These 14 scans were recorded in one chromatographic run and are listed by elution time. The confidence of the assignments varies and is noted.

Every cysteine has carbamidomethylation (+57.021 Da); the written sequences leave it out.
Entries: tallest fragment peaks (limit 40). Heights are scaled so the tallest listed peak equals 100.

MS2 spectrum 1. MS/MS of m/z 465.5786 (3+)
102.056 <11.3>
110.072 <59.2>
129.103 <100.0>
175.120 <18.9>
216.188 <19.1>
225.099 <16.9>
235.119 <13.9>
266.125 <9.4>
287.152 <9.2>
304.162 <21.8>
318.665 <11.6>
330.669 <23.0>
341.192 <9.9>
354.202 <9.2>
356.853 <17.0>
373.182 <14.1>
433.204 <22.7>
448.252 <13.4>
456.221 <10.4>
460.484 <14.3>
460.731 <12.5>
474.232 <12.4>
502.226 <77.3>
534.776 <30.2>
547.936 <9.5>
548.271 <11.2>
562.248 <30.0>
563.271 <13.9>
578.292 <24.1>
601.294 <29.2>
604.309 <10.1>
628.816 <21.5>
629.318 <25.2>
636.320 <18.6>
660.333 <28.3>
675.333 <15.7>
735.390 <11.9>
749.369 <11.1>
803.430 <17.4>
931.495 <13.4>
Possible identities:
- HRPSTGVPDSSVR, probability 0.99
Modifications: none; Calculated monoisotopic mass: 1393.7062 Da; Explained intensity: 26%; Bonds covered: 5 of 12; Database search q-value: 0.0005; Protein: 1-phosphatidylinositol 4,5-bisphosphate phosphodiesterase beta-3 (Plcb3, P51432); Residues: 471-483; Order not shown by the fragments: H1-G6, S10-V12
Identified fragments: immonium H at 110.072; y1 at 175.120; b6^2+ at 318.665; y6^2+ at 330.669; int RPS at 341.192; y4 at 448.252; b9^2+ at 474.232; y5 at 563.271; b6 at 636.320; y6 at 660.333; b7 at 735.390
Likely also present: TRDEVTSHQKLEEER [z=4] - y2 at 304.162; b3 at 373.182; y3 at 433.204; b4 at 502.226; y4 at 562.248; b5 at 601.294; y5 at 675.333; y6 at 803.430

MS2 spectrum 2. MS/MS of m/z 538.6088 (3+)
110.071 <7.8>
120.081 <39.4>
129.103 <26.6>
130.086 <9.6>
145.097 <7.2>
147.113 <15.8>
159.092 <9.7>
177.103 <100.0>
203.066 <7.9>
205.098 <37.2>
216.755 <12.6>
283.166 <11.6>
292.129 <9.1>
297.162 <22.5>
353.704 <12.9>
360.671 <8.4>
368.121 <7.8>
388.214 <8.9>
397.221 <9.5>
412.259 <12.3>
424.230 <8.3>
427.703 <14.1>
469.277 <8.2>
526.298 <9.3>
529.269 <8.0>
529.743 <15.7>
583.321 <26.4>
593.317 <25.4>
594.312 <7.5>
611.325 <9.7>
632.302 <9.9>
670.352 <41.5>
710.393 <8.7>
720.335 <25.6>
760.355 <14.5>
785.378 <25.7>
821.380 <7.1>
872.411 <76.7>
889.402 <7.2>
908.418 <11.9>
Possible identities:
- LRDAHLSTPSQCTK, probability 0.90
Modifications: only the fixed ones; Calculated monoisotopic mass: 1612.7991 Da; Explained intensity: 26%; Bonds covered: 5 of 13; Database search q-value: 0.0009; Protein: Calcium-activated potassium channel subunit alpha-1 (Kcnma1, Q08460); Residues: 1113-1126; Order not shown by the fragments: L1-H5, P9-T13
Identified fragments: immonium H at 110.071; y1-H2O at 129.103; y1-NH3 at 130.086; y1 at 147.113; b5^2+ at 297.162; b6^2+ at 353.704; y6^2+ at 360.671; b7-H2O^2+ at 388.214; b7^2+ at 397.221; b5 at 593.317; y6 at 720.335; y7 at 821.380; y8 at 908.418

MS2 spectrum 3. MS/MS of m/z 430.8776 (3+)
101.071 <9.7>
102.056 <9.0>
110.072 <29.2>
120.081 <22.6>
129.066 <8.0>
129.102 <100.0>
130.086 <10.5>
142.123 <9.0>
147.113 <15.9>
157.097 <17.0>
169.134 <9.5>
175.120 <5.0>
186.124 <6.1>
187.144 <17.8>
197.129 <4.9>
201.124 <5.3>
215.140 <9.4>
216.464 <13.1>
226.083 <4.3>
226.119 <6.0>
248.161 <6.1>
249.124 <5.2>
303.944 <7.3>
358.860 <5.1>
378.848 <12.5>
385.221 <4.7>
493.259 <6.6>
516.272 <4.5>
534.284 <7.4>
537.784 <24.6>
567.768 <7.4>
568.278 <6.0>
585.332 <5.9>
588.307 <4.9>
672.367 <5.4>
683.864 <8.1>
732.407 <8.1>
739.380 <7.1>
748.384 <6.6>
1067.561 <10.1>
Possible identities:
- GVPVCKEENMK, probability 0.60
Identified fragments: immonium E at 102.056; a2 at 129.102; y1-NH3 at 130.086; y1 at 147.113; b2 at 157.097; y9^3+ at 378.848; y9^2+ at 567.768
Likely also present: AGVENGKPTHFTVHTK [z=4] - b2 at 129.066; y2 at 248.161; y3 at 385.221; y5 at 585.332; y6 at 732.407; y9 at 1067.561

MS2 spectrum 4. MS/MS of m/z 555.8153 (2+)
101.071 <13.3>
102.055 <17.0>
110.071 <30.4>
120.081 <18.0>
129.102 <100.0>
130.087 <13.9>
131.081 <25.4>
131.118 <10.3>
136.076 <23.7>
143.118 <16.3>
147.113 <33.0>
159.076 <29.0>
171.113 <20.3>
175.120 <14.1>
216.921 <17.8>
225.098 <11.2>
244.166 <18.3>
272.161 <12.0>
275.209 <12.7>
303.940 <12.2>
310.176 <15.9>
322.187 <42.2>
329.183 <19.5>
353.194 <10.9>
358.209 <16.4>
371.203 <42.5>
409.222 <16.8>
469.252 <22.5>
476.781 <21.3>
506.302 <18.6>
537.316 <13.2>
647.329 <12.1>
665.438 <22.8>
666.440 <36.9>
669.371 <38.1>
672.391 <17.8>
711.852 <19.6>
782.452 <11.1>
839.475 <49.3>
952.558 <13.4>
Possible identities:
- SALGITVHQGK, probability 0.99
Modifications: none; Calculated monoisotopic mass: 1109.6193 Da; Explained intensity: 50%; Bonds covered: 6 of 10; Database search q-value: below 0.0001; Protein: Kelch-like ECH-associated protein 1 (Keap1, Q9Z2X8); Residues: 555-565; Order not shown by the fragments: S1-A2, T6-V7, H8-G10
Identified fragments: immonium Q at 101.071; immonium H at 110.071; y1-H2O at 129.102; y1-NH3 at 130.087; a2 at 131.081; y1 at 147.113; b2 at 159.076; a3 at 244.166; b3 at 272.161; b4 at 329.183; y4 at 469.252; y9^2+ at 476.781; y6 at 669.371; y7 at 782.452; y8 at 839.475; y9 at 952.558

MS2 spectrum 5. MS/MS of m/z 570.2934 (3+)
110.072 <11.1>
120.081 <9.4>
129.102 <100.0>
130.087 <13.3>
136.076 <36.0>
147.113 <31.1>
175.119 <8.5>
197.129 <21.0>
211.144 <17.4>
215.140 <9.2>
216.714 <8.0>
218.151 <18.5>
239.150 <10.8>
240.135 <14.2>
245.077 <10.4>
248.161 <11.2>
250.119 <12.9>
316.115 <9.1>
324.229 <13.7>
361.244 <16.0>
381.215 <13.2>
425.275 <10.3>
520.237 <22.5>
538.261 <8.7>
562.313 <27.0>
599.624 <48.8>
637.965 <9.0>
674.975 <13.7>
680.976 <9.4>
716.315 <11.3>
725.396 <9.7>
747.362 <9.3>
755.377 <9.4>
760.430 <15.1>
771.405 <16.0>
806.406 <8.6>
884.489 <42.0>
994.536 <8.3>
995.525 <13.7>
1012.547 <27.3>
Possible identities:
- SLREPGSGPDKYFQK, probability 0.60
Identified fragments: immonium F at 120.081; y1-H2O at 129.102; y1-NH3 at 130.087; immonium Y at 136.076; y1 at 147.113
Likely also present: KQLYNIYAK [z=2] - y2 at 218.151; y3 at 381.215; b6 at 760.430; y6 at 771.405; y7 at 884.489; b8 at 994.536; y8 at 1012.547

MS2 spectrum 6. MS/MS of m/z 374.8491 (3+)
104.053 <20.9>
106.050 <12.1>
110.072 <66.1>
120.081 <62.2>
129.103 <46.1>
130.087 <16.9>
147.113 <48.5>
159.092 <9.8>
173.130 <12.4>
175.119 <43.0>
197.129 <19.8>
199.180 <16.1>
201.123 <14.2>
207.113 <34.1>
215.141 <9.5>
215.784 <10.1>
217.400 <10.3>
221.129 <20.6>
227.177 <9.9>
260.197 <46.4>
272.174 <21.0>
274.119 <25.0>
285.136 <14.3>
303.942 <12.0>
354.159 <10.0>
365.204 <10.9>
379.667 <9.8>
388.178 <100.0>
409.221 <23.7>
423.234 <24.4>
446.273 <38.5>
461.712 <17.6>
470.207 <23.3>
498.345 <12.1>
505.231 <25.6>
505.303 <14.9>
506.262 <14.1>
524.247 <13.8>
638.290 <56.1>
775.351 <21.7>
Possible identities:
- LSFHNDSFR, probability 0.99
Modifications: none; Calculated monoisotopic mass: 1121.5254 Da; Explained intensity: 47%; Bonds covered: 7 of 8; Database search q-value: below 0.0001; Protein: Intermembrane lipid transfer protein VPS13C (Vps13c, Q8BX70); Residues: 1955-1963; Order not shown by the fragments: S7-F8
Identified fragments: immonium H at 110.072; immonium F at 120.081; a2 at 173.130; y1 at 175.119; b2 at 201.123; int FH at 285.136; y6-NH3^2+ at 379.667; y6^2+ at 388.178; y3 at 409.221; y7^2+ at 461.712; y8^2+ at 505.231; y4 at 524.247; y5 at 638.290; y6 at 775.351

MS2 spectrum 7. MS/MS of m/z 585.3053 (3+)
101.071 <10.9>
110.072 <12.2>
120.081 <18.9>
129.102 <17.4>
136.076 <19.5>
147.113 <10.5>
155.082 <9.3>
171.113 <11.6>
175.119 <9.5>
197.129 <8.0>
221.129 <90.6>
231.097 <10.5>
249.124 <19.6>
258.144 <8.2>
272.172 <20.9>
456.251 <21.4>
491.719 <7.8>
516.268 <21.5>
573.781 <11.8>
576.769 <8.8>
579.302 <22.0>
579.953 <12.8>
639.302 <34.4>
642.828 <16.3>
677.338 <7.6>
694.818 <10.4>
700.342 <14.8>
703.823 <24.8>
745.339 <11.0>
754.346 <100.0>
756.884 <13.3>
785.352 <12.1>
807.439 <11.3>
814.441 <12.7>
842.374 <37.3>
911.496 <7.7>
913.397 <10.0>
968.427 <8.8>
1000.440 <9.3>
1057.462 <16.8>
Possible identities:
- QLLDSGVCHVDKLNR, probability 0.90
Modifications: only the fixed ones; Calculated monoisotopic mass: 1752.8941 Da; Explained intensity: 13%; Bonds covered: 4 of 14; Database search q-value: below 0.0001; Protein: KN motif and ankyrin repeat domain-containing protein 2 (Kank2, Q8BX02); Residues: 677-691; Order not shown by the fragments: Q1-L2, S5-N14
Identified fragments: a1 at 101.071; immonium H at 110.072; y1 at 175.119; prec-H2O^3+ at 579.302; y11^2+ at 642.828; y12^2+ at 700.342; y13^2+ at 756.884
Likely also present: LGSAGGTDFSMK [z=2] - y1 at 147.113; b2 at 171.113; b3 at 258.144; y7 at 785.352; y8 at 842.374; y10 at 1000.440; y11 at 1057.462

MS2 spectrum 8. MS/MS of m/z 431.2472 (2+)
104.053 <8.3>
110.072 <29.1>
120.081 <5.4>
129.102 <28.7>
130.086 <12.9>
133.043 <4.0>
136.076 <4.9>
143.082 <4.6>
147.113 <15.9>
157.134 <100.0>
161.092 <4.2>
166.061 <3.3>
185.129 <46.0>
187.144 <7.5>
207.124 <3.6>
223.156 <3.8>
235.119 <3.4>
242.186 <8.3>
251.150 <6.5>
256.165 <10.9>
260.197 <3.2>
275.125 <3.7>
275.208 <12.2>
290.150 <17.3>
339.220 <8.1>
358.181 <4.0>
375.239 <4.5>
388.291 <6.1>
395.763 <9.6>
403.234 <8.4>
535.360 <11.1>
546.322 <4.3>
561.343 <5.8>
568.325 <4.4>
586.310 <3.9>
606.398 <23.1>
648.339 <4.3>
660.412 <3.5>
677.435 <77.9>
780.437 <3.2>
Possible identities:
- NSVAVLMK, probability 0.90
Modifications: none; Calculated monoisotopic mass: 860.4790 Da; Explained intensity: 14%; Bonds covered: 3 of 7; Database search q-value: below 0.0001; Protein: Unconventional myosin-Ia (Myo1a, O88329); Residues: 569-576; Order not shown by the fragments: N1-S2, A4-M7
Identified fragments: immonium M at 104.053; y1-H2O at 129.102; y1-NH3 at 130.086; y1 at 147.113; y5 at 561.343; y6 at 660.412
Likely also present: ALAAFLKK [z=2] - b2 at 185.129; b3 at 256.165; y2 at 275.208; y3 at 388.291; y4 at 535.360; y5 at 606.398; y6 at 677.435

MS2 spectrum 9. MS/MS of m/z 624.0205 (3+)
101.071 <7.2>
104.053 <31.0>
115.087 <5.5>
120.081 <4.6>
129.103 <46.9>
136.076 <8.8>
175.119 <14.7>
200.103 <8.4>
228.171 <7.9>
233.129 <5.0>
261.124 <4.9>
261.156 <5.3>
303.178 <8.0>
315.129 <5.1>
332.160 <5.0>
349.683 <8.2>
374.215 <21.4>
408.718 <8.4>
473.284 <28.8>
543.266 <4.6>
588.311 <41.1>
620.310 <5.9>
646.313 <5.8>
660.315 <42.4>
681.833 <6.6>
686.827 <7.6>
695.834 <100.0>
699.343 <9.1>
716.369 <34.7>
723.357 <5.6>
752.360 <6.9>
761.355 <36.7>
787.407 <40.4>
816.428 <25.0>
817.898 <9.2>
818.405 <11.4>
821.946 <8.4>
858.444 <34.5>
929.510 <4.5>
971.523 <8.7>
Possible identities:
- VKVNGVDTKLPVMLDGGK, probability 0.90
Modifications: none; Calculated monoisotopic mass: 1869.0394 Da; Explained intensity: 21%; Bonds covered: 5 of 17; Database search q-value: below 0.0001; Protein: Mucin-2 (Fcgbp, E9Q9C6); Residues: 913-930; Order not shown by the fragments: V1-K2, V3-K9, P11-V12, M13-D15, G16-K18
Identified fragments: immonium M at 104.053; y1-H2O at 129.103; b2 at 228.171; y3 at 261.156; y8^2+ at 408.718; y6 at 620.310; y8 at 816.428; y16^2+ at 821.946; y9 at 929.510

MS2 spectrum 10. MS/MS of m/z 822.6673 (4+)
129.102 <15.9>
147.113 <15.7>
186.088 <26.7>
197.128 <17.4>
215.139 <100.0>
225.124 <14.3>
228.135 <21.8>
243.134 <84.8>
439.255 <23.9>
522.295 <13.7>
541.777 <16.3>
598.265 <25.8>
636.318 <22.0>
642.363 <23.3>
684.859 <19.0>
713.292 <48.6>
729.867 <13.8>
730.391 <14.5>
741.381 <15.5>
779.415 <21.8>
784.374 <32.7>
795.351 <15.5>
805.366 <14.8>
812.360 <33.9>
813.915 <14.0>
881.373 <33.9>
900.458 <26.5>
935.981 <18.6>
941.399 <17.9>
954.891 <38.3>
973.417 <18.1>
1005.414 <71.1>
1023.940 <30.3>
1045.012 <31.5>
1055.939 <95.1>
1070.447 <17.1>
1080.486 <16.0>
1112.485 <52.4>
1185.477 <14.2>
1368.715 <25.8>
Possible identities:
- LNSEGKLEQTVSMATTTQPMTQHLHITYK, probability 0.60
Identified fragments: y1-H2O at 129.102; y1 at 147.113; b2 at 228.135; b10-H2O^2+ at 541.777; y11^2+ at 684.859; y15^2+ at 900.458; y16^2+ at 935.981; y18^2+ at 1045.012; y11 at 1368.715

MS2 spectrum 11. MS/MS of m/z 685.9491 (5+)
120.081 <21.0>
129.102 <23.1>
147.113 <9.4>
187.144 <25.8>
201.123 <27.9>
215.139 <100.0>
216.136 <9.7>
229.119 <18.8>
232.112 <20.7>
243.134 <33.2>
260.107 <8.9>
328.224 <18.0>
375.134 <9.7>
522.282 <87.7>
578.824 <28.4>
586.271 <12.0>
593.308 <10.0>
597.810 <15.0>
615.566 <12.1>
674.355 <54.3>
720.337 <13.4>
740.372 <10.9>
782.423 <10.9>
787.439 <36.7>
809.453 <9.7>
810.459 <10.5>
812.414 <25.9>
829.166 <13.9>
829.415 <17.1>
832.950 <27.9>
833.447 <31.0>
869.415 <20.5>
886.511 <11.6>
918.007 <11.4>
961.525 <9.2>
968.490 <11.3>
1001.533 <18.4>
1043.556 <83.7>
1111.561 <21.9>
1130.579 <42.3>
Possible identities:
- ISKEVLADRPLFPHVLCHNCAVEFNFGQK, probability 0.60
Identified fragments: immonium F at 120.081; y1-H2O at 129.102; y1 at 147.113; b2 at 201.123; y5 at 593.308; y6 at 740.372; y7 at 869.415; y8 at 968.490
Likely also present: LEEDVLPEMGIK [z=2] - b2 at 243.134; b5 at 586.271; y6 at 674.355; y7 at 787.439; y8 at 886.511; y9 at 1001.533; y10 at 1130.579

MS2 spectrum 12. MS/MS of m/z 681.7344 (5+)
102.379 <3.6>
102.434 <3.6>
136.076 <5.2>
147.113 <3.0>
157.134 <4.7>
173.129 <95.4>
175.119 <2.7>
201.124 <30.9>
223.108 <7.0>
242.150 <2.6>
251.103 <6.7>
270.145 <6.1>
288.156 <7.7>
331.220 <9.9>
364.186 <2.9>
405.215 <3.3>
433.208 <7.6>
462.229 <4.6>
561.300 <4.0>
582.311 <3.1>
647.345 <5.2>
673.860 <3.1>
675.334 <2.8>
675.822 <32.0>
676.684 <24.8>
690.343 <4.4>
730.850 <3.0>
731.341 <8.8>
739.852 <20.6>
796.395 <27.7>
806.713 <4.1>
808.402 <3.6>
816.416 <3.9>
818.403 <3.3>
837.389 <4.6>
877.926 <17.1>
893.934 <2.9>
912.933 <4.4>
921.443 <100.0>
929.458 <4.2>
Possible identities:
- VPHYDVHSLYGWSQTRPTYEAVQEVTGER, probability 0.90
Modifications: none; Calculated monoisotopic mass: 3403.6222 Da; Explained intensity: 13%; Bonds covered: 7 of 28; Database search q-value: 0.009; Protein: Sucrase-isomaltase, intestinal (Mgam2-ps, A0A571BDS5); Residues: 1437-1465; Order not shown by the fragments: V1-R16, T18-V22, T26-E28
Identified fragments: immonium Y at 136.076; y1 at 175.119; y4-NH3^2+ at 223.108; y4 at 462.229; y5 at 561.300; b17^3+ at 675.334; y6 at 690.343; y13-H2O^2+ at 730.850; y13-NH3^2+ at 731.341; y13^2+ at 739.852; y7 at 818.403

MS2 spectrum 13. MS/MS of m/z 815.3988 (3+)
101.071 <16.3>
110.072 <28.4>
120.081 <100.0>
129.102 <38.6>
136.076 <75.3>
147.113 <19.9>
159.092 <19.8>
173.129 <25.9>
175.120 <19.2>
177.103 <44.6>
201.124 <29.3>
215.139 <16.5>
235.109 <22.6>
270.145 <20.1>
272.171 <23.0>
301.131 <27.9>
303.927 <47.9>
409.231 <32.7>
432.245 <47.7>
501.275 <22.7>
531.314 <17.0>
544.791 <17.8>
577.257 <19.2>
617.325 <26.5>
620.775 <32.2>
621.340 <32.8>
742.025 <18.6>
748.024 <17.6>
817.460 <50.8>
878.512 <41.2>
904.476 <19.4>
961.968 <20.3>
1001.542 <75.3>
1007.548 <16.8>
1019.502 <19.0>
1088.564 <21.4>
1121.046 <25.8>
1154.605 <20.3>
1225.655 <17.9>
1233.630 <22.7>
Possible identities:
- LSSSFSNFDYAAFEPHIVPSTK, probability 0.90
Modifications: none; Calculated monoisotopic mass: 2443.1696 Da; Explained intensity: 46%; Bonds covered: 9 of 21; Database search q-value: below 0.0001; Protein: Surfeit locus protein 2 (Surf2, P09926); Residues: 55-76; Order not shown by the fragments: L1-S2, S3-F5, S6-A11, P15-I17, P19-T21
Identified fragments: immonium H at 110.072; immonium F at 120.081; y1-H2O at 129.102; immonium Y at 136.076; y1 at 147.113; y3-H2O^2+ at 159.092; a2 at 173.129; b2 at 201.124; int SF at 235.109; b3-H2O at 270.145; y4 at 432.245; y5 at 531.314; y8 at 878.512; y17^2+ at 961.968; y9 at 1007.548; y10 at 1154.605; y11 at 1225.655

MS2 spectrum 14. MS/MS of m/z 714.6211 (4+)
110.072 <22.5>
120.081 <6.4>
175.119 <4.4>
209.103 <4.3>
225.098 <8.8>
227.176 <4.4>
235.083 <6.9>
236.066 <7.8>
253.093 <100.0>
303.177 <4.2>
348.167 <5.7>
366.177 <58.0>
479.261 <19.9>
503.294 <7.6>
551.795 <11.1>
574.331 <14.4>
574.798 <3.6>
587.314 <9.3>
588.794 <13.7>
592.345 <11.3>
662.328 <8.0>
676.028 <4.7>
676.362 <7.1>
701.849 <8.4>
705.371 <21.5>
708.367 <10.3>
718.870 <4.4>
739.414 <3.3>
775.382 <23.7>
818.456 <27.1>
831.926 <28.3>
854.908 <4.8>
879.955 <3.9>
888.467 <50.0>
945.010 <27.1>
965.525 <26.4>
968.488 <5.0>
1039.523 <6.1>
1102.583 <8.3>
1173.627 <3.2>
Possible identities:
- DHILLFNDAHFLMASLGARDLQTTR, probability 0.99
Modifications: none; Calculated monoisotopic mass: 2854.4548 Da; Explained intensity: 57%; Bonds covered: 12 of 24; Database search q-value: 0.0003; Protein: Tetratricopeptide repeat protein 38 (Ttc38, A3KMP2); Residues: 322-346; Order not shown by the fragments: D1-H2, N7-D8, M13-R19, D20-T24
Identified fragments: immonium H at 110.072; immonium F at 120.081; y1 at 175.119; int AH at 209.103; a2 at 225.098; int IL at 227.176; b2-H2O at 235.083; b2 at 253.093; b3-H2O at 348.167; b3 at 366.177; b4 at 479.261; b5-H2O at 574.331; b10^2+ at 588.794; b5 at 592.345; b11^2+ at 662.328; b19^3+ at 708.367; b12^2+ at 718.870; b6 at 739.414; b13-H2O^2+ at 775.382; b15-NH3^2+ at 854.908; b8 at 968.488; b9 at 1039.523

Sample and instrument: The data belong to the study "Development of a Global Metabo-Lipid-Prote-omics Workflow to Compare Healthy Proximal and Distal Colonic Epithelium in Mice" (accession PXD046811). Source species: Mus musculus. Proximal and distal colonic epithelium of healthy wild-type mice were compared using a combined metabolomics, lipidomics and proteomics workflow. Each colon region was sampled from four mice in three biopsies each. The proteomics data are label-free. The protease used was trypsin. Instrument: Q Exactive HF-X, HCD.